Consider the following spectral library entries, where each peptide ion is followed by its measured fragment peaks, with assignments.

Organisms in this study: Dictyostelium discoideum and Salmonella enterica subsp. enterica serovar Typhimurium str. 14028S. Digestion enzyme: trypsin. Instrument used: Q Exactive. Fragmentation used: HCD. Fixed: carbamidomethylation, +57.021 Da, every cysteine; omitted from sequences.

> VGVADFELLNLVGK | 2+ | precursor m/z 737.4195
102.055	115	immonium E
120.080	980	immonium F
129.088	80	?
129.101	999	a2
130.086	143	y1-NH3
136.075	535	?
143.117	378	internal VA-CO
147.112	510	y1
157.096	568	b2
171.112	128	internal VA
175.118	141	?
183.111	95	?
201.123	107	?
204.133	659	y2
211.143	402	?
217.514	100	?
226.117	420	?
227.176	114	internal LL
228.132	133	internal LN
230.076	149	?
233.161	103	?
243.106	112	?
244.090	118	?
244.129	100	?
256.164	715	b3
258.143	385	?
260.197	111	?
286.141	99	?
303.201	205	y3
339.201	507	?
341.218	157	internal LLN
343.160	174	internal GVAD
363.800	104	?
416.281	150	y4
424.213	168	b5-H2O
495.619	104	?
505.224	140	internal DFEL
530.329	166	y5
548.280	98	?
643.409	195	y6
756.488	228	y7
785.383	92	?
786.383	111	?
811.383	116	?
845.443	171	?
885.532	364	y8
970.545	416	?
1009.447	116	?
1032.593	171	y9
1117.612	124	?
1120.533	106	?
1147.613	535	y10
1218.646	471	y11
1219.666	204	?
ID confidence: 0.99

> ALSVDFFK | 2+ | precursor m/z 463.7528
120.080	133	immonium F
129.102	90	y1-H2O
130.086	49	y1-NH3
136.075	12	?
141.101	26	?
143.117	13	?
147.112	114	y1
157.133	999	a2
159.112	93	internal SV-CO
169.097	20	internal SV-H2O
173.128	17	internal LS-CO
175.118	24	?
177.102	15	?
185.128	211	b2
187.107	71	internal SV
201.123	24	internal LS
235.106	55	internal DF-CO
254.148	24	b3-H2O
263.101	58	internal DF
267.148	31	?
272.159	21	b3
276.168	44	y2-H2O
289.153	15	?
294.180	236	y2
295.146	16	?
295.180	17	?
296.159	36	?
302.133	244	internal SVD
324.154	56	?
325.222	12	?
346.171	11	?
351.199	21	?
359.026	12	?
360.027	24	?
361.025	11	?
362.170	24	internal VDF
363.198	36	?
378.165	12	?
391.195	33	?
395.190	39	?
404.179	22	?
410.170	20	internal DFF
412.202	14	?
419.231	13	y7-H2O++
421.206	85	?
431.190	20	?
441.247	169	y3
449.201	113	internal SVDF
455.734	30	?
479.191	19	?
533.302	113	?
551.250	15	?
556.273	164	y4
568.274	28	?
578.260	14	?
596.269	17	?
604.339	50	?
655.342	89	y5
724.361	18	y6-H2O
742.373	602	y6
752.359	50	?
826.402	11	?
837.440	16	y7-H2O
855.458	29	y7
ID confidence: 0.99

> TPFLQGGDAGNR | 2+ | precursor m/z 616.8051
101.071	171	immonium Q
102.055	61	?
110.071	160	?
119.049	69	?
120.081	688	immonium F
129.102	402	?
130.086	52	?
136.075	238	?
143.118	146	?
147.112	227	?
155.081	55	?
171.113	416	a2
173.128	191	?
175.118	223	y1
178.053	50	?
187.143	54	?
199.107	389	b2
200.139	47	?
201.123	74	?
203.101	59	?
215.138	55	?
217.080	55	?
217.133	208	internal PF-CO
226.118	62	?
228.134	69	?
229.118	117	?
230.150	137	?
233.164	210	?
242.149	302	internal LQ
244.165	62	?
245.128	321	internal PF
258.145	51	?
270.181	69	?
299.170	207	internal LQG
328.165	155	b3-H2O
339.165	51	?
346.175	586	b3
357.175	193	?
358.211	72	internal PFL
378.671	48	y8-H2O++
384.260	73	?
398.239	45	?
417.219	501	y4
431.263	74	a4
459.257	176	b4
472.288	46	?
476.283	60	?
528.778	48	?
566.277	260	y11++
589.272	147	y6
607.794	48	prec-H2O++
608.293	58	prec-NH3++
646.288	999	y7
658.311	49	?
672.397	72	?
674.387	96	?
701.321	280	?
756.335	202	y8-H2O
757.321	339	y8-NH3
774.345	894	y8
887.429	589	b9
922.367	51	?
1034.499	334	y10
1118.534	45	?
ID confidence: 0.99

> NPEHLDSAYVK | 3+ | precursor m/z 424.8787
110.071	251	immonium H
119.049	73	?
120.080	82	?
125.071	132	?
129.102	600	y1-H2O
130.086	459	y1-NH3
136.075	999	immonium Y
143.117	150	?
147.112	802	y1
168.065	63	?
182.057	100	?
189.087	73	?
195.076	71	b2-NH3
199.107	77	?
201.123	84	?
205.125	143	y3++
217.082	81	?
235.144	123	internal YV-CO
246.180	417	y2
249.098	165	internal EH-H2O
263.138	63	internal YV
267.109	83	internal EH
284.160	71	y5++
296.640	128	?
302.196	62	?
307.091	226	?
322.138	154	internal SAY
336.634	280	?
357.663	69	?
364.161	152	internal PEH
374.142	87	?
374.711	64	?
375.766	133	?
380.151	66	?
384.188	147	?
386.864	167	y10+++
407.523	69	?
409.244	610	y3
413.526	230	?
437.164	73	internal DSAY
444.149	159	?
466.744	274	y8++
471.735	73	?
480.281	244	y4
487.233	96	?
505.203	80	?
522.261	198	y9-H2O++
527.251	140	?
531.266	65	y9++
536.257	196	?
567.312	398	y5
579.794	116	y10++
598.781	76	?
602.255	135	?
630.250	76	?
631.380	89	?
671.272	117	?
682.339	362	y6
689.288	109	b6-NH3
732.324	66	?
742.313	62	?
750.336	107	?
795.420	188	y7
913.394	101	?
ID confidence: 0.99

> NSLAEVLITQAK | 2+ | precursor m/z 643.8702
102.055	85	immonium E
110.071	257	?
120.081	588	?
129.102	550	y1-H2O
130.086	219	y1-NH3
136.075	497	?
141.102	87	?
143.118	278	?
147.113	329	y1
157.060	138	?
157.133	97	internal LA-CO
159.091	254	?
173.091	73	?
173.128	263	?
174.087	551	a2
175.119	388	?
183.112	86	?
185.128	119	internal LA
185.165	82	?
187.107	99	?
187.143	110	internal IT-CO
199.180	86	?
200.139	122	y2-H2O
201.123	328	y2-NH3
202.082	759	b2
213.086	100	?
215.138	86	internal IT
218.149	100	y2
228.132	86	?
242.149	83	?
243.134	101	?
262.150	315	?
272.160	90	internal SLA
279.143	113	?
280.126	105	?
287.171	75	a3
297.156	498	b3-H2O
300.153	319	internal AEV
301.152	81	internal TQA
314.171	95	internal LAE
315.166	999	b3
328.190	91	?
329.182	79	y3-NH3
346.208	137	y3
384.198	104	?
386.202	242	b4
399.221	81	?
413.238	131	internal LAEV
416.221	89	?
447.255	835	y4
526.321	103	?
560.343	461	y5
609.293	77	?
673.423	724	y6
730.345	73	?
772.489	433	y7
870.456	129	?
871.448	255	?
901.538	567	y8
902.527	216	?
972.568	892	y9
973.553	234	?
1025.548	78	?
1085.641	125	?
ID confidence: 0.99

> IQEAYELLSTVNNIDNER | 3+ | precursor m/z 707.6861
101.071	53	immonium Q
101.107	54	?
102.055	60	immonium E
107.806	55	?
120.080	246	?
129.102	247	?
131.117	229	?
136.075	385	immonium Y
143.117	110	?
145.097	279	?
147.112	116	?
159.076	52	?
173.091	120	?
173.129	61	internal LS-CO
175.118	285	y1
183.113	97	internal LS-H2O
199.180	111	internal LL-CO
201.123	64	internal LS
214.118	73	internal VN
215.138	75	?
223.928	82	?
225.123	55	b2-NH3
227.174	69	internal LL
228.133	60	internal NI
242.149	453	b2
256.201	105	?
258.107	93	internal QE
293.111	224	internal YE
304.161	92	y2
329.145	94	internal QEA
364.151	75	internal EAY
371.191	109	b3
406.196	99	internal YEL
418.202	420	y3
442.228	61	b4
480.751	54	?
481.258	61	?
533.227	483	y4
615.317	58	?
646.308	244	y5
704.863	63	?
719.365	66	?
734.336	386	b6
760.353	336	y6
819.406	65	?
847.413	426	b7
857.366	231	y7-NH3
860.957	54	?
874.400	999	y7
885.360	107	?
889.413	60	?
973.456	275	y8
974.459	286	y8 iso1
984.835	60	?
1039.577	319	?
1040.595	73	?
1057.490	90	y9-NH3
1074.514	193	y9
1125.500	71	?
1127.500	61	?
1161.550	377	y10
1162.529	80	?
1425.431	65	?
1442.193	56	?
ID confidence: 0.99